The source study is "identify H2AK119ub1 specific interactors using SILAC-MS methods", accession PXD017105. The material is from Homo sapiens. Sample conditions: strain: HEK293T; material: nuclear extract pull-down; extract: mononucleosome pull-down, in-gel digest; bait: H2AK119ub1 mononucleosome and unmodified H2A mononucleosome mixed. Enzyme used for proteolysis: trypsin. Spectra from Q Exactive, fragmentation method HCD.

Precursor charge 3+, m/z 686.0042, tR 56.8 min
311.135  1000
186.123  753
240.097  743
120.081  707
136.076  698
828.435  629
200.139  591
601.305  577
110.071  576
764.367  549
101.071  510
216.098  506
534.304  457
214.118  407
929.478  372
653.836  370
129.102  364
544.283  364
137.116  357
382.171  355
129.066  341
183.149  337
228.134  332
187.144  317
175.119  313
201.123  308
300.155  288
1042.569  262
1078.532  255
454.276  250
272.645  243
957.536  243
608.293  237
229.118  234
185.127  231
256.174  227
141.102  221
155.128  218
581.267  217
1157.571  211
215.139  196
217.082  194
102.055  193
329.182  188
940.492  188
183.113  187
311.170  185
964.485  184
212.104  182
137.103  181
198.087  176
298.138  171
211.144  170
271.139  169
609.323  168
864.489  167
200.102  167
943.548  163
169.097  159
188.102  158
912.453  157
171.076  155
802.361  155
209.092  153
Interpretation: (-17.03)-QQAAQAFIHNSLYGPGTNR
Assignment confidence: firm, 99%
Modifications: cyclisation to pyroglutamate on the N-terminus
Monoisotopic mass: 2054.9922 Da
Backbone bonds with an ion: 11 of 18
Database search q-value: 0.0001
Protein match: U3 small nucleolar RNA-associated protein NOL7 (NOL7, Q9UMY1)
Order taken from the database: Q1-Q2, Q5-A6, F7-I8, S11-L12, P15-N18
Ion assignments:
ion	m/z
b3	311.135
b2	240.097
imm. F	120.081
imm. Y	136.076
y6	601.305
imm. H	110.071
y7	764.367
imm. Q	101.071
y5	544.283
b4	382.171
y1	175.119
y10	1078.532
y5^2	272.645
y11^2	608.293
b6	581.267
y9	964.485
a2	212.104
internal-QAA	271.139